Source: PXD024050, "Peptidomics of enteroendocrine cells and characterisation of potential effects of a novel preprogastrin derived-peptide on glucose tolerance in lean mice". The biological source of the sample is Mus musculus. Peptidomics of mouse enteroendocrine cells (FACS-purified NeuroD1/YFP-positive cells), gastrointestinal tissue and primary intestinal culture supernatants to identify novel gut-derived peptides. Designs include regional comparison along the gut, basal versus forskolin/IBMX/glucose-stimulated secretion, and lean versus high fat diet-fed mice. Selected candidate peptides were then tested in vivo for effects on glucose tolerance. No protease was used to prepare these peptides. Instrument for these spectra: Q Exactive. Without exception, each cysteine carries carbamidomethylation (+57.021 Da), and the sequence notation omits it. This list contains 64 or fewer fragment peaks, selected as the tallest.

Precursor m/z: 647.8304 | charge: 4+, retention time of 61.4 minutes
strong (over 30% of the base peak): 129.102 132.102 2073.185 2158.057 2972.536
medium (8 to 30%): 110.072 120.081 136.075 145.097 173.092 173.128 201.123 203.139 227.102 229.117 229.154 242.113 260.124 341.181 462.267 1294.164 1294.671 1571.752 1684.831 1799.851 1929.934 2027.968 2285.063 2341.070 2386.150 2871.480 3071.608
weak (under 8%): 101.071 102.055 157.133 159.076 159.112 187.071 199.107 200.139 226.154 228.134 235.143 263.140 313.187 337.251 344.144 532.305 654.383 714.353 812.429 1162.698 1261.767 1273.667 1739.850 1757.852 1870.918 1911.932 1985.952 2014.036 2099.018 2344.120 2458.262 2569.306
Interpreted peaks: [(132.102, "y1"), (203.139, "y2"), (173.092, "b2"), (260.124, "b3"), (1929.934, "b18"), (2158.057, "b20"), (2386.150, "b22"), (242.113, "b3-H2O"), (341.181, "b4-H2O"), (1911.932, "b18-H2O"), (145.097, "a2"), (344.144, "DDI internal"), (654.383, "PKVETV internal"), (102.055, "immonium E")]
Potential peptides: {"TASVPKVETVKSDNKDDDIDIDAI": "90%"}
Elemental formula: C109H182N28O44 | Monoisotopic mass: 2587.2865 Da | Share of listed intensity explained: 30% | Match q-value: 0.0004 | Protein match: Eukaryotic translation initiation factor 5 (Eif5, P59325) | Organism: Mus musculus | Neutral mass: 2587.292 Da | Residues whose order the peaks leave open: T1-A2, V4-D18, I19-D20, I21-D22